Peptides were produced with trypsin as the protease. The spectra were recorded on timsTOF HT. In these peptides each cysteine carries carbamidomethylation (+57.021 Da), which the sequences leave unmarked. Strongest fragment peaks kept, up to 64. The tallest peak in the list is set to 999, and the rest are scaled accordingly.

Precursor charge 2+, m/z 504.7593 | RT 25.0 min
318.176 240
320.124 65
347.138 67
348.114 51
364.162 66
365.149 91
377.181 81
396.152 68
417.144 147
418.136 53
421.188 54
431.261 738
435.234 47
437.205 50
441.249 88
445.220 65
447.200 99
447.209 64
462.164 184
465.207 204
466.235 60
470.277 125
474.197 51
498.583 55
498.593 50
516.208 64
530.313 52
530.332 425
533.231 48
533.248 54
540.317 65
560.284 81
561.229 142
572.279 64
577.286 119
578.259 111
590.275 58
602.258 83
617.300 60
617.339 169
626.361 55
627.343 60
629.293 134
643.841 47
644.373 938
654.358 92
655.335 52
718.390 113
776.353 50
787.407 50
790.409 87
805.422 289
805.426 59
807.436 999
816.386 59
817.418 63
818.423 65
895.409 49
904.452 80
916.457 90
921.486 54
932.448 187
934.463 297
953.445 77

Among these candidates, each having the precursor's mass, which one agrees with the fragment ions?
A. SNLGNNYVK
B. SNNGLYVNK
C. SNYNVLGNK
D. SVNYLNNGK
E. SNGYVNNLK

C, sequence SNYNVLGNK. Compare the matched b and y ions: 2 for A, 2 for B, 8 for C, 2 for D and 2 for E.

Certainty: 99%
Assigned peaks:
318.176: y3
431.261: y4
530.332: y5
644.373: y6
807.436: y7
921.486: y8
365.149: b3
578.259: b5
627.343: y6-17
790.409: y7-17
904.452: y8-17
347.138: b3-18
462.164: b4-17
561.229: b5-17
377.181: int. YNV